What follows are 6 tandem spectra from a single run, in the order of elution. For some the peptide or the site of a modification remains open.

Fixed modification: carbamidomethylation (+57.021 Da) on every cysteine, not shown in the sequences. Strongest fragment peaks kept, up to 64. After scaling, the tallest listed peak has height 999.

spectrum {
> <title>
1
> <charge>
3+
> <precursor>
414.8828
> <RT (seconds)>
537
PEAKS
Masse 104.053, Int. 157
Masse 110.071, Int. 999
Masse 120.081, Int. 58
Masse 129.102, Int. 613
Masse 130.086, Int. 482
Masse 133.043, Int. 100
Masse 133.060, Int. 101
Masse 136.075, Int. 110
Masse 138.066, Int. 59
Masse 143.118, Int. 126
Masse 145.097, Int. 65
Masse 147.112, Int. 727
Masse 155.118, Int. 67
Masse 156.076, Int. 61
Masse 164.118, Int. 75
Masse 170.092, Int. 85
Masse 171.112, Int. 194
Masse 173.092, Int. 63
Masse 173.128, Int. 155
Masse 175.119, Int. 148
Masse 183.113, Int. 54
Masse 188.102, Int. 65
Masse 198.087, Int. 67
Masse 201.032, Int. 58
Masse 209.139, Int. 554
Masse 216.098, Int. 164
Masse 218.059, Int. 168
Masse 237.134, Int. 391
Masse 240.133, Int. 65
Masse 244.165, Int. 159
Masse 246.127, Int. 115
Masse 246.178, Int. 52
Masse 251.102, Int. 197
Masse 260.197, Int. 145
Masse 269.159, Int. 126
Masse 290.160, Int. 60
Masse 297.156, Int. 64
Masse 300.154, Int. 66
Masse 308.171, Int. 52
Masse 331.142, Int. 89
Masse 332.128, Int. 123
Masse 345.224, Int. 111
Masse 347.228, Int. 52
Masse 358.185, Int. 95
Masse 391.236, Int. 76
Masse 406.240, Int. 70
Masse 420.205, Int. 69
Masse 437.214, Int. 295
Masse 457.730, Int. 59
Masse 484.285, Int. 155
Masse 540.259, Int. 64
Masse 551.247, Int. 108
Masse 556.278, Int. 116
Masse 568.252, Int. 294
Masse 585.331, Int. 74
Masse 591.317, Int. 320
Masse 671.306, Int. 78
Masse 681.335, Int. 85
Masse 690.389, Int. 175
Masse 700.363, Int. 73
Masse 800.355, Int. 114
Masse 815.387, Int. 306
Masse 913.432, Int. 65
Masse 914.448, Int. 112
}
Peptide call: LGGTVDDTHTVK
Confidence in the match: very high, 99%
Modifications: none; Calculated monoisotopic mass: 1241.6252 Da; Observed mass: 1241.627 Da; Residues the ladder does not order: L1-G2, G3-T4
Assignments:
110.071	imm. H
129.102	y1-18
130.086	y1-17
143.118	a2
147.112	y1
171.112	b2
198.087	int GGT-18
216.098	int GGT
246.178	y2
347.228	y3
457.730	y8^2+
484.285	y4
556.278	y11-18^2+
585.331	y5
700.363	y6
815.387	y7
914.448	y8
Probably mixed in: HVAEMLK/2 at m/z 414.22, with b2 237.134, y2 260.197, b3 308.171, y3 391.236, b4 437.214, b5 568.252, y5 591.317, b6 681.335

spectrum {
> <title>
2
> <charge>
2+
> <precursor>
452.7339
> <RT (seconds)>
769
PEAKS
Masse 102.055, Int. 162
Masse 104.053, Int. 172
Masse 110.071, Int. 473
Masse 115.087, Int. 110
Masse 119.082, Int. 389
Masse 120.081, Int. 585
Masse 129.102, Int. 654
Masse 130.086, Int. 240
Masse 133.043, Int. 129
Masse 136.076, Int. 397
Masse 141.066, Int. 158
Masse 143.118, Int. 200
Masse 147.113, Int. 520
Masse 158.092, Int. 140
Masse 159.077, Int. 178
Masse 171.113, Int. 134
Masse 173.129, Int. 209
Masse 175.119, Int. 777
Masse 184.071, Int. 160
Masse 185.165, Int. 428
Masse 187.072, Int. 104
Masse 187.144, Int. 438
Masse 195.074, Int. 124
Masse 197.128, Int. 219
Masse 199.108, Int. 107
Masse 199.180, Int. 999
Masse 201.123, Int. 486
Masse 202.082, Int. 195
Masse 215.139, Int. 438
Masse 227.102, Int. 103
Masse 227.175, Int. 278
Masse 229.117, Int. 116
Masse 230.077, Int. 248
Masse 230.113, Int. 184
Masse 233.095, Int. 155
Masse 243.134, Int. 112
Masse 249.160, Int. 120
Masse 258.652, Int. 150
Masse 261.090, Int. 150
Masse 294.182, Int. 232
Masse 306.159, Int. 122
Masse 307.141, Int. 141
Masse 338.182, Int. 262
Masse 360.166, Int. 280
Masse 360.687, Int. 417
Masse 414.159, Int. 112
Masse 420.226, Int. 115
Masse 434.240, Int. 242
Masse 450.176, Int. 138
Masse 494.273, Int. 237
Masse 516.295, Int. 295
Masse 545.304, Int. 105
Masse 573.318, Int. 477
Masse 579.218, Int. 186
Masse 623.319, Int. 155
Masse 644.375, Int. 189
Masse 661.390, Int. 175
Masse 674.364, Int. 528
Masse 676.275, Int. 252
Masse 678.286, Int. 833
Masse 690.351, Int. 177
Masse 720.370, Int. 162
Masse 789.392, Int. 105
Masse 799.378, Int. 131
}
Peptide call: MEVIEQR
Confidence in the match: moderate, 65%
Lower-ranked matches: LIVECDR (very low, 15%); none of these (very low, 20%)
More than one sequence is compatible with the scan.
Observed mass: 903.453 Da
Assignments under the best match:
102.055	imm. E
104.053	imm. M
158.092	y1-17
175.119	y1
233.095	a2
261.090	b2
545.304	y4
644.375	y5
Probably mixed in: NDTGPLMR/2 at m/z 452.22, with b2 230.077, y2 306.159, y4 516.295, y5 573.318, y6 674.364, y7 789.392

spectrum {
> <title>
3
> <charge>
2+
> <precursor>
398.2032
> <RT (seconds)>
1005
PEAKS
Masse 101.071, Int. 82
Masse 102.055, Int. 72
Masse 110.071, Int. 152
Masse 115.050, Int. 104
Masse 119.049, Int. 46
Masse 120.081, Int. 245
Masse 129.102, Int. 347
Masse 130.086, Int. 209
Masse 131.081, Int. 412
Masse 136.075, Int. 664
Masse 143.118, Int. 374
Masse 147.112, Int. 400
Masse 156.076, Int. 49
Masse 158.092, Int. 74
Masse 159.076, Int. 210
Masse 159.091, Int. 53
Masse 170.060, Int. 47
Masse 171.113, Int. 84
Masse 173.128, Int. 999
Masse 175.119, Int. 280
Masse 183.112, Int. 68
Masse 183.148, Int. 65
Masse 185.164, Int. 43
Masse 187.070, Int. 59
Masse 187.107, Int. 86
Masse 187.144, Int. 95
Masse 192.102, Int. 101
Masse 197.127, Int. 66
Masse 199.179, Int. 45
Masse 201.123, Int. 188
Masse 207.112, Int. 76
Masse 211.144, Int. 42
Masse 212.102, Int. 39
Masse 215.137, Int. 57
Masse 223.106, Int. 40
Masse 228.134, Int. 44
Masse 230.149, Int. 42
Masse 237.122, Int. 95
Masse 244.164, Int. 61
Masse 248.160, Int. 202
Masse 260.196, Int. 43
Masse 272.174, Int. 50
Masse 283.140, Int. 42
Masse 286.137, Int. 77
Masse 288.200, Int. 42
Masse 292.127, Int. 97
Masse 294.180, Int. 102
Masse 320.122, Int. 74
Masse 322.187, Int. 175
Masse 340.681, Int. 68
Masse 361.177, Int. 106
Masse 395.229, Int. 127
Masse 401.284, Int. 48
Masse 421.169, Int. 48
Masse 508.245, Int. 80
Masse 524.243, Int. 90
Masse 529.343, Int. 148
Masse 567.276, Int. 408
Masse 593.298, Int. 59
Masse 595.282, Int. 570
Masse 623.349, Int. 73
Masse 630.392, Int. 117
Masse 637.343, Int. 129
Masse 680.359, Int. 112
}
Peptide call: SLSFGER
Confidence in the match: high, 90%
Modifications: none; Calculated monoisotopic mass: 794.3923 Da; Observed mass: 794.392 Da; Residues the ladder does not order: S1-L2, S3-E6
Assignments:
102.055	imm. E
120.081	imm. F
158.092	y1-17
173.128	a2
175.119	y1
183.112	b2-18
201.123	b2
292.127	int SFG
421.169	int SFGE
595.282	y5

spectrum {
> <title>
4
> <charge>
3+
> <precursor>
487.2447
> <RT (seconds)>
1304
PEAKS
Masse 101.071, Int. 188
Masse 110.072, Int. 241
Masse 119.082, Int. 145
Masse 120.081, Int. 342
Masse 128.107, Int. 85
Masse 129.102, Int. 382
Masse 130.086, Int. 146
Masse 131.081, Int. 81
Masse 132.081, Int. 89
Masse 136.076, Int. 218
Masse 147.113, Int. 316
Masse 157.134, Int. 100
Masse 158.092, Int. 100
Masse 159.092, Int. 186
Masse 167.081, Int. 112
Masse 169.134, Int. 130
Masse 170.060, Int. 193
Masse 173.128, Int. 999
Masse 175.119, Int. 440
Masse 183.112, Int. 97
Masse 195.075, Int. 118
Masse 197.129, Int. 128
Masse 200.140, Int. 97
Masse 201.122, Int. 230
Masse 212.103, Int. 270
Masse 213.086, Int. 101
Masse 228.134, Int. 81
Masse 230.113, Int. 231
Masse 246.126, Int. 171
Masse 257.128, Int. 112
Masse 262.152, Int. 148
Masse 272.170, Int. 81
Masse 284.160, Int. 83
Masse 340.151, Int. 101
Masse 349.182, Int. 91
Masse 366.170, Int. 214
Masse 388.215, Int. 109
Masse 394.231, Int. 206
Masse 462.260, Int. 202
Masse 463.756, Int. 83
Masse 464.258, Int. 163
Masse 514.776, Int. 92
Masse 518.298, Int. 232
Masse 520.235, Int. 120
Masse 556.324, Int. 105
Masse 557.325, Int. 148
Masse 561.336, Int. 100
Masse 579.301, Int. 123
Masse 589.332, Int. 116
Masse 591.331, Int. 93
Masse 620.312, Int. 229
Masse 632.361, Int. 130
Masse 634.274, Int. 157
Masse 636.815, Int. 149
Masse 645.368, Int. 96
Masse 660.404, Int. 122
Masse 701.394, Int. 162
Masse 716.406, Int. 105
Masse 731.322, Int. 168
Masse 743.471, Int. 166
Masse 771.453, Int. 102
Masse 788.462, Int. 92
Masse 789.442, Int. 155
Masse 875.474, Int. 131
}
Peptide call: KIEFPNPNEESR
Confidence in the match: very high, 99%
Modifications: none; Calculated monoisotopic mass: 1458.7103 Da; Observed mass: 1458.712 Da; Residues the ladder does not order: K1-F4, P5-N6
Assignments:
120.081	imm. F
158.092	y1-17
175.119	y1
262.152	y2
366.170	y6^2+
518.298	b4
520.235	y4
634.274	y5
731.322	y6

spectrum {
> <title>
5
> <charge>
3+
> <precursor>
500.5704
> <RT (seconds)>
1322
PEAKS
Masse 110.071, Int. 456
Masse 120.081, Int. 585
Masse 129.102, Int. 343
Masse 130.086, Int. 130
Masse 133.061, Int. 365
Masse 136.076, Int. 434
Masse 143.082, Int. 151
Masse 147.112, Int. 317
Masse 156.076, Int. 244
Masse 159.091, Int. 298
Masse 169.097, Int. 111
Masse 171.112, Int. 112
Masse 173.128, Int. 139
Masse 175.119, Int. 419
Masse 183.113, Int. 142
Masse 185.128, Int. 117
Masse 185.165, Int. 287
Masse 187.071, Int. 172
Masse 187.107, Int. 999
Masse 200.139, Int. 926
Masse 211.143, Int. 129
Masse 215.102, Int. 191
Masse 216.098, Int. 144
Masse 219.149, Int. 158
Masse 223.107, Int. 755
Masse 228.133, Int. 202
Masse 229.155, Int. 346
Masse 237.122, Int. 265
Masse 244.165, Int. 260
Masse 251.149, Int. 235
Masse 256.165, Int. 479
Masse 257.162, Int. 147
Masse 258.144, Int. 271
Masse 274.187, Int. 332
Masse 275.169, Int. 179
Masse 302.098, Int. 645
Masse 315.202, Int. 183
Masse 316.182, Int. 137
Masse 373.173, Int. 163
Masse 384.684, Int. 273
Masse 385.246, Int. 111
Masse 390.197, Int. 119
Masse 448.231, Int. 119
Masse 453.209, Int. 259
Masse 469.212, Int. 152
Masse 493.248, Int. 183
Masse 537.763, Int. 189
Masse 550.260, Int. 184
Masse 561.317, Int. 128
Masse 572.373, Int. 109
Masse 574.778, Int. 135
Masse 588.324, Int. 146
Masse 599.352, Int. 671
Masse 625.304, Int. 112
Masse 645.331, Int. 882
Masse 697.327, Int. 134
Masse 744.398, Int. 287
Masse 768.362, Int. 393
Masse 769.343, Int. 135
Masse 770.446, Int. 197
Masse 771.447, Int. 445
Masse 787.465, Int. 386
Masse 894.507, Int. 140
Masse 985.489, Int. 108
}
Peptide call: SYTYGETHLICR
Confidence in the match: very high, 99%
Modifications: only the fixed ones; Calculated monoisotopic mass: 1498.6875 Da; Observed mass: 1498.689 Da; Residues the ladder does not order: S1-Y2, G5-H8, I10-C11
Assignments:
110.071	imm. H
136.076	imm. Y
175.119	y1
223.107	a2
448.231	y3
493.248	y8^2+
561.317	y4
574.778	y9^2+
625.304	y10^2+
985.489	y8

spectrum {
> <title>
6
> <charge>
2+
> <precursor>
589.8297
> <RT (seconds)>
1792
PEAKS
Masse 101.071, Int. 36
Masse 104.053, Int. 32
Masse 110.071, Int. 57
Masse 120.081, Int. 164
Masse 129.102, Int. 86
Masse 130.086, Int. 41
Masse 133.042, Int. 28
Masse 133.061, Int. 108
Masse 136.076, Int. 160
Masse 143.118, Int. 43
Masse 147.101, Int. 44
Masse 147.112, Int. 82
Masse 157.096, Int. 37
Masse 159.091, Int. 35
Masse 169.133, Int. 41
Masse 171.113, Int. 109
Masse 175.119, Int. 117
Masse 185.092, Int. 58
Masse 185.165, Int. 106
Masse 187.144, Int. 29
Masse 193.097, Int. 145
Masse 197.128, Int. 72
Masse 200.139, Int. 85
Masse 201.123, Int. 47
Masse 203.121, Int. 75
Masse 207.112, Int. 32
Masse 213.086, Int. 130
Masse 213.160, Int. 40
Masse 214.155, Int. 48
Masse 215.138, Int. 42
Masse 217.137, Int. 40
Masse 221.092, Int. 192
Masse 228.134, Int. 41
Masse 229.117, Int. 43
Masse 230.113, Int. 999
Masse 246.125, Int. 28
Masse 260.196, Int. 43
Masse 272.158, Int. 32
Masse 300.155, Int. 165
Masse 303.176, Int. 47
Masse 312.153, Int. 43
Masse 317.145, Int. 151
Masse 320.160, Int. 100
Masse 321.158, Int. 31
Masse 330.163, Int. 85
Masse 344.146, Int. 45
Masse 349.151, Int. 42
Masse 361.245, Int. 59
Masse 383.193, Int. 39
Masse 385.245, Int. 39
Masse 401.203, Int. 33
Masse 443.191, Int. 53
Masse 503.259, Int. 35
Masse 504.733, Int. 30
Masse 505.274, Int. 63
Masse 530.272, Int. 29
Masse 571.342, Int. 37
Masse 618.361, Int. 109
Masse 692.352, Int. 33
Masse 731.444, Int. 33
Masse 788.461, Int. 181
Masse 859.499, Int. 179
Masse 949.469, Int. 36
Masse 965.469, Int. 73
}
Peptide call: GYVAGILTTQR
Confidence in the match: very high, 99%
Modifications: none; Calculated monoisotopic mass: 1177.6455 Da; Observed mass: 1177.645 Da; Residues the ladder does not order: G1-Y2
Assignments:
101.071	imm. Q
136.076	imm. Y
175.119	y1
193.097	a2
221.092	b2
228.134	int VAG
303.176	y2
320.160	b3
385.245	int GILT
505.274	y4
618.361	y5
731.444	y6
788.461	y7
859.499	y8

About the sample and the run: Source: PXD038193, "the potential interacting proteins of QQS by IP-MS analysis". Organism: Arabidopsis thaliana. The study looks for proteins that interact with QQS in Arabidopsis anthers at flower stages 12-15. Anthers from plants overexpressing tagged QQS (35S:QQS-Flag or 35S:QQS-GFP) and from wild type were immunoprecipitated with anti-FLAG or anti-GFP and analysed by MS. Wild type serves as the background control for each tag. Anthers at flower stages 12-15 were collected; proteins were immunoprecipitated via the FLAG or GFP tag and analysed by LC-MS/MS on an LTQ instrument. Experimental condition: material: anthers; time: flower stage 12-15; genotype: QQS overexpression (35S:QQS-Flag); extract: anti-FLAG immunoprecipitation. The proteins underwent trypsin digestion. Instrument: LTQ; fragmentation: HCD.